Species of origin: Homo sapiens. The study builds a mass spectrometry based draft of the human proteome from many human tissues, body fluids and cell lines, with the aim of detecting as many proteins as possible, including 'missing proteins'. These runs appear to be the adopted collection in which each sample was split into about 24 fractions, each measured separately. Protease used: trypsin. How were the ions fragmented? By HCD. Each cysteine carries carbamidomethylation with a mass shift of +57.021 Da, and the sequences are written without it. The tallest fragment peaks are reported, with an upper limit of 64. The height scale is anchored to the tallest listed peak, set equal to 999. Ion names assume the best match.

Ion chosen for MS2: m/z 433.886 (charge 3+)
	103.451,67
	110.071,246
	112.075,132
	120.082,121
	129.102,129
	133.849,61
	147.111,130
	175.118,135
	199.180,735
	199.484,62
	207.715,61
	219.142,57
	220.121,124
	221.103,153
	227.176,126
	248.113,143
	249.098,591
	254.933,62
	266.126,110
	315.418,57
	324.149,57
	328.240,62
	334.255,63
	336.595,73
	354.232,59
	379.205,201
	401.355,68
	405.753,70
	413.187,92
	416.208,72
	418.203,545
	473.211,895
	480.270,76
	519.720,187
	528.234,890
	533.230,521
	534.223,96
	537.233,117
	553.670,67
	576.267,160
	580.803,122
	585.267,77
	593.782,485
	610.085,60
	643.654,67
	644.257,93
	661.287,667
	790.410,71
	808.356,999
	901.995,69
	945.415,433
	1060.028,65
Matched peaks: imm H (110.071), imm F (120.082), y1 (175.118), a2 (199.180), b2 (227.176), int(QH) (266.126), int(LQH) (379.205), y4 (418.203), y8^2 (473.211), y9-18^2 (528.234), y5 (533.230), y10-17^2 (585.267), y10^2 (593.782), y6-17 (644.257), y6 (661.287), y7 (808.356), y8 (945.415)
Call: LLQHFQDGGER
Est. probability: 99%
Modified residues: none
Intensity explained: 67%
From protein: Oxidoreductase-like domain-containing protein 1 (OXLD1, Q5BKU9)
Organism: Homo sapiens
Order not fixed by the main ion series: G8-E10